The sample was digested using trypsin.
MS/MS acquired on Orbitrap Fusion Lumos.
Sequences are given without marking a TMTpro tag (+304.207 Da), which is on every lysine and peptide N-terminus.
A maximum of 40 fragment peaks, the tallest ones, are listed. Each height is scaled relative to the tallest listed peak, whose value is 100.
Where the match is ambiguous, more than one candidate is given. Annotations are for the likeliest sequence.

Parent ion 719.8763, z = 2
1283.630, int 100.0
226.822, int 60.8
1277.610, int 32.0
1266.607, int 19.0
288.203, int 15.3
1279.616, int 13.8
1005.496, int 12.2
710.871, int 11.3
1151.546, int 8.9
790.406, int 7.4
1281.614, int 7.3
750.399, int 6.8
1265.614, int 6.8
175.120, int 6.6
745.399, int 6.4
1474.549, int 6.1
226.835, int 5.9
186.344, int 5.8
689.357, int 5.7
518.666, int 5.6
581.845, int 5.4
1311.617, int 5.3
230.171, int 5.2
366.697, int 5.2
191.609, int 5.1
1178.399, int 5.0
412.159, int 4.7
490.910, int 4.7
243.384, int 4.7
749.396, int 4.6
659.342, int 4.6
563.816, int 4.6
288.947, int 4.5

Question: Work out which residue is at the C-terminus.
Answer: R, arginine.

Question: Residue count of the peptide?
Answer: Number of residues: 10.

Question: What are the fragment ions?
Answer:
y1 +R 175.120
y2 +I 288.203
y6 689.357
y7 +T 790.406
y9 +NT 1005.496
b4 750.399
b8 1151.546
precursor-H2O++ 710.871

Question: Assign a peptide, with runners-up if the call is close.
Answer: ENTTSQGEIR, high

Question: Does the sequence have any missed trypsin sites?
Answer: No missed cleavages.

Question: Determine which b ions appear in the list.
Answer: b4 and b8.

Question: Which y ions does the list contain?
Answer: y1, y2, y6, y7 and y9.